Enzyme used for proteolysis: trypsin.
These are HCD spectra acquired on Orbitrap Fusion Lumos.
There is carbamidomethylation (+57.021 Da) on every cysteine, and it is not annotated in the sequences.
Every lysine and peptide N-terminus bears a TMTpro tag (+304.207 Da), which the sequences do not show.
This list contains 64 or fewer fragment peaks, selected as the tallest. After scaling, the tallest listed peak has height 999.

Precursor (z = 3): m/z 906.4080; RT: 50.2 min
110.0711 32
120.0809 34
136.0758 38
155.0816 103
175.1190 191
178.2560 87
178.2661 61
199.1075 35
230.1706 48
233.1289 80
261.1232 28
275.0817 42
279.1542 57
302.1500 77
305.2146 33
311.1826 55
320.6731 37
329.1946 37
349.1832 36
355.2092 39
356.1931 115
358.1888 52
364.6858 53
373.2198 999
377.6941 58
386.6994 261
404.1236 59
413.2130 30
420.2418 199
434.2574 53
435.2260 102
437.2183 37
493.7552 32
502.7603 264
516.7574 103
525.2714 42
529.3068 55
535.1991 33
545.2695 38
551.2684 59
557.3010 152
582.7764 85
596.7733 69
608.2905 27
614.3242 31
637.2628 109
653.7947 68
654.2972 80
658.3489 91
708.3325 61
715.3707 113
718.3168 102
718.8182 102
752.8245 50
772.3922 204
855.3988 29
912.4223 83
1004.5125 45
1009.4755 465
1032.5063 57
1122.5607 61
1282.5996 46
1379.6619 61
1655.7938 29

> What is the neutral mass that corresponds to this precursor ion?
The value is 2716.202 Da, the product of (m/z − 1.00728) and 3.

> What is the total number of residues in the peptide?
It contains 21 residues.

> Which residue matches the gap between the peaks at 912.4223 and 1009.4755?
Difference 97.0532, in line with proline (P) (residue mass 97.0528).

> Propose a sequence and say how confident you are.
DHTGGPYCNECLPGFYGDPTR (0.99)

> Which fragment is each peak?
imm(H) 110.0711, imm(F) 120.0809, imm(Y) 136.0758, int. GP 155.0816, y1+ 175.1190, int. PT 199.1075, int. PY-CO 233.1289, int. PY 261.1232, int. CN 275.0817, b2++ 279.1542, int. PGF 302.1500, whole tag 305.2146, b3-H2O++ 320.6731, b4-H2O++ 349.1832, y3-H2O+ 355.2092, y3-NH3+ 356.1931, b4++ 358.1888, y3+ 373.2198, b5-H2O++ 377.6941, b5++ 386.6994, int. CNE 404.1236, b1+ 420.2418, b6++ 435.2260, b7++ 516.7574, a2+ 529.3068, int. PYCN 535.1991, y5+ 545.2695, b2+ 557.3010, b8++ 596.7733, int. PGFYGD 637.2628, b9++ 653.7947, b9++ 13C 654.2972, b3+ 658.3489, y6+ 708.3325, b4+ 715.3707, b10++ 718.3168, b10++ 13C 718.8182, b5+ 772.3922, y7+ 855.3988, y8+ 912.4223, a7+ 1004.5125, y9+ 1009.4755, b7+ 1032.5063, y10+ 1122.5607, y11+ 1282.5996

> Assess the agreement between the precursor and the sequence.
Calc. m/z 906.4063, error +1.9 ppm.

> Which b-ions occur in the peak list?
b1, b2, b3, b4, b5, b6, b7, b8, b9 and b10.

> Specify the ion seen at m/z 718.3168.
That's b10++ at m/z 718.3168, in other words the first 10 residues (DHTGGPYCNE), charge 2+.

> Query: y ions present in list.
y1, y3, y5, y6, y7, y8, y9, y10 and y11.